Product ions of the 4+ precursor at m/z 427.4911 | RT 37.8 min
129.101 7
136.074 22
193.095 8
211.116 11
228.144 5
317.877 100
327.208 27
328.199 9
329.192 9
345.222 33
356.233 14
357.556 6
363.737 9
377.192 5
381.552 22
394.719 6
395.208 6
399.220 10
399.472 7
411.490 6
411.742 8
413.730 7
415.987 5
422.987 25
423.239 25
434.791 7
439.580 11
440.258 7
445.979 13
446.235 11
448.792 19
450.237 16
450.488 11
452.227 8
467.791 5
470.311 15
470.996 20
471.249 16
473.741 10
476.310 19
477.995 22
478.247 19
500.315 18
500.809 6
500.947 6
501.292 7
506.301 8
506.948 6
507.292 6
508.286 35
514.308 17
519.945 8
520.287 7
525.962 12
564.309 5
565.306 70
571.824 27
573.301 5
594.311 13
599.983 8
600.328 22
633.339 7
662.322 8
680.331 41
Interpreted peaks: 345.222 = y3 +RGI; 508.286 = y4 +Y; 565.306 = y5 +G; 680.331 = y6 +D; 633.339 = y11²⁺; 228.144 = b2 +AR; 329.192 = b3 +T; 363.737 = b6²⁺ +LKR; 448.792 = b8²⁺ +LG; 514.308 = b9²⁺ +M; 571.824 = b10²⁺ +D; 381.552 = b10³⁺; 600.328 = b11²⁺ +G; 506.948 = b13³⁺ +YR; 525.962 = b14³⁺ +G; 328.199 = y3-NH3; 662.322 = y6-H2O; 211.116 = b2-NH3; 422.987 = p-H2O⁴⁺; 423.239 = p-NH3⁴⁺; 377.192 = int. GYR; 136.074 = Imm-Y
Candidate peptides: {"ARTLKRLGMDGYRGI": "99%"}
Mods: none
Matched intensity: 46%
Bond coverage: 11 of 14

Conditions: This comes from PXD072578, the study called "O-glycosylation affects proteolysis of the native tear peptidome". The specimen is from Homo sapiens. Experimental condition: material: tear fluid; extract: endogenous peptides (10 kDa filtrate). The peptides were analyzed without enzymatic digestion. Precursors were fragmented using HCD; instrument: Orbitrap Eclipse.